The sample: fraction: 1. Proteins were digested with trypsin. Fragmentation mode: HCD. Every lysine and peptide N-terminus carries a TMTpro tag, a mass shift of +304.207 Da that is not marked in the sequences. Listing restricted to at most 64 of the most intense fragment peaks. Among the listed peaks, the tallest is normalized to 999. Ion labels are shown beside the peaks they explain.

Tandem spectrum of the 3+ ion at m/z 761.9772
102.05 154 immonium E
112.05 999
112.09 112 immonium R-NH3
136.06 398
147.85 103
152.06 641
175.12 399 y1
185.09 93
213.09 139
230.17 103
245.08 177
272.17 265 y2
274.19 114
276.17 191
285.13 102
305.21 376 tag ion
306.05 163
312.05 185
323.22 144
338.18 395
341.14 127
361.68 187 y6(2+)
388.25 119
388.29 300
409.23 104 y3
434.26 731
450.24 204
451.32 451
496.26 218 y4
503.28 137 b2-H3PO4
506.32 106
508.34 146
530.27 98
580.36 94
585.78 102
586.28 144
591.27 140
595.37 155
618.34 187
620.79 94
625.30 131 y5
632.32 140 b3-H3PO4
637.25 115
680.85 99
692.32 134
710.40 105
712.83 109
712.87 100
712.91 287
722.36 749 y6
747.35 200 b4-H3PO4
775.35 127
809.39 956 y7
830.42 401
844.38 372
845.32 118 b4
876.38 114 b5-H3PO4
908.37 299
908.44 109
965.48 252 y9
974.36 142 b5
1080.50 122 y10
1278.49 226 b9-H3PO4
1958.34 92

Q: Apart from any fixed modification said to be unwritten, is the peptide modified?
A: Yes, phosphorylation on T1.

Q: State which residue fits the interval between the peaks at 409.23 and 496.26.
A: Delta = 87.03; match: serine (S) (residue mass 87.03).

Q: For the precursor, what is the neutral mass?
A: Neutral mass: 2282.910 Da; formula: (m/z − 1.00728) × 3.

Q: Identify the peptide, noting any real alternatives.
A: T[Phospho]DEDEDDDGVSPESHPR - 99%

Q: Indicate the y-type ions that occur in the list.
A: y1, y2, y3, y4, y5, y6, y7, y9 and y10.

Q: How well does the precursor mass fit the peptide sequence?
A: The expected m/z is 761.9785, making the error -1.7 ppm.

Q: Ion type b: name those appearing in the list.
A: b4 and b5.